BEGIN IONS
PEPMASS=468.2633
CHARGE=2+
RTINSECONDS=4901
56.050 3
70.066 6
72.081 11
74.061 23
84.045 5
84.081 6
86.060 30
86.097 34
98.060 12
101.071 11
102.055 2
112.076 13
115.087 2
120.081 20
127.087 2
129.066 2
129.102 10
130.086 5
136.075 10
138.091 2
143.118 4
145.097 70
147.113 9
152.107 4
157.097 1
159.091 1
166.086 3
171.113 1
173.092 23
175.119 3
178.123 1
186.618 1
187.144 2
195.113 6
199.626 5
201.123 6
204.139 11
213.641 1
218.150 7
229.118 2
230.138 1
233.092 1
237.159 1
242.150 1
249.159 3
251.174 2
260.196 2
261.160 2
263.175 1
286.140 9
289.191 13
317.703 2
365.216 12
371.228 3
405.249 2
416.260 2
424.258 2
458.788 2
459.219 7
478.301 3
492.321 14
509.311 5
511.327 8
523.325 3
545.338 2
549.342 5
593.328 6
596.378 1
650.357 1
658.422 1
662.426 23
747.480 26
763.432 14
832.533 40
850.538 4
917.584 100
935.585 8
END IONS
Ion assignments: 147.11 y1+ | 218.15 y2+ | 365.22 y3+ | 478.30 y4+ | 593.33 y5+ | 763.43 y7+ | 173.09 b2+ | 129.10 y1-H2O+ | 130.09 y1-NH3+ | 201.12 y2-NH3+ | 74.06 a1+ | 145.10 a2+ | 242.15 internal-AGL | 286.14 internal-GLD | 84.08 immonium K-NH3 | 86.10 immonium L/I | 120.08 immonium F
Leading candidate: TAGLDIFAK
Estimated confidence: 99%
PTMs: none
Elemental formula: C43H70N10O13
Calculated mass: 934.5124 Da
Cleavages seen: 6 of 8
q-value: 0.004
Protein's organism: Homo sapiens
Neutral mass: 934.512 Da
Peptide ends: one end was not made by the enzyme
Residues the ladder does not order: T1-A2, G3-L4

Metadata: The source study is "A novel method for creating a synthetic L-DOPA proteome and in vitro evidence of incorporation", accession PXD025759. The specimen is from Homo sapiens. Proof-of-concept study creating L-DOPA-containing peptides by enzymatic tyrosinase conversion of a whole-proteome digest, to support detection of L-DOPA misincorporation into proteins. A pooled digest of untreated SH-SY5Y neuroblastoma cells was analysed unconverted and after tyrosinase conversion at three enzyme-to-peptide ratios. The protease used was trypsin. The mass spectrometer was Q Exactive.